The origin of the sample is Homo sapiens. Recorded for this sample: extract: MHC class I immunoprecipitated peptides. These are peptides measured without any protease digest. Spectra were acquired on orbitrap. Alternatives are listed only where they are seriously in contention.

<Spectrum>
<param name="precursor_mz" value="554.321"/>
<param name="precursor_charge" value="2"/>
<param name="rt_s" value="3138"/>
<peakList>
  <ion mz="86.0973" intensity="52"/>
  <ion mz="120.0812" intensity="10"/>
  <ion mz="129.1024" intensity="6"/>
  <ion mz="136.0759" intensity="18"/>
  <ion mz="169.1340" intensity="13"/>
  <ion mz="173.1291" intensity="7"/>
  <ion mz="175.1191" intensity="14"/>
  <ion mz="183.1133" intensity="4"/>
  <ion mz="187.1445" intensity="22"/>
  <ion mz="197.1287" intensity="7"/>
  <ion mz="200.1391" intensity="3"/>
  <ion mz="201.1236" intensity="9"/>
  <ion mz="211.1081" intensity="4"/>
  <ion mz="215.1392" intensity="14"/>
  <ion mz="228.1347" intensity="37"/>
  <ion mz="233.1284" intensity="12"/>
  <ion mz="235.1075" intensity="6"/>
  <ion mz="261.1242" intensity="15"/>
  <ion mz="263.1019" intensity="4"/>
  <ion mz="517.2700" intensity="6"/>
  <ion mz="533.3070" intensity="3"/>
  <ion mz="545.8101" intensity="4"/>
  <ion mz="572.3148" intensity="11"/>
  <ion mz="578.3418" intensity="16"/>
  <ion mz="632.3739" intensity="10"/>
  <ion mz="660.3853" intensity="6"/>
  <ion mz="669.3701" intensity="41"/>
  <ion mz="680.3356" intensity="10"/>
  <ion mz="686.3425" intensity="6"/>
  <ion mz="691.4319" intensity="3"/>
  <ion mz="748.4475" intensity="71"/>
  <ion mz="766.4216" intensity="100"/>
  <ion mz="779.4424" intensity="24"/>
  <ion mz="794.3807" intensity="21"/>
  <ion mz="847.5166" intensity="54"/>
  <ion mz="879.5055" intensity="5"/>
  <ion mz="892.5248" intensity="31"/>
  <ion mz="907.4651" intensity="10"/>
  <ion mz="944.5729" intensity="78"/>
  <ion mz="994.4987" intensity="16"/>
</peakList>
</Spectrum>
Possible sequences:
- YPVGIFQKR - almost certain
Calculated monoisotopic mass: 1106.6237 Da | Share of listed intensity explained: 47% | Cleavages seen: 6 of 8 | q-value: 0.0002 | Organism: Homo sapiens | Precursor neutral mass: 1106.627 Da | Order taken from the database: F6-K8
Assignments:
mz,ion
86.0973,Imm-L/I
120.0812,Imm-F
136.0759,Imm-Y
169.1340,int. PV-28
175.1191,y1
197.1287,int. PV
233.1284,a2
261.1242,b2
545.8101,precursor-17^2
578.3418,y4
691.4319,y5
748.4475,y6
847.5166,y7
944.5729,y8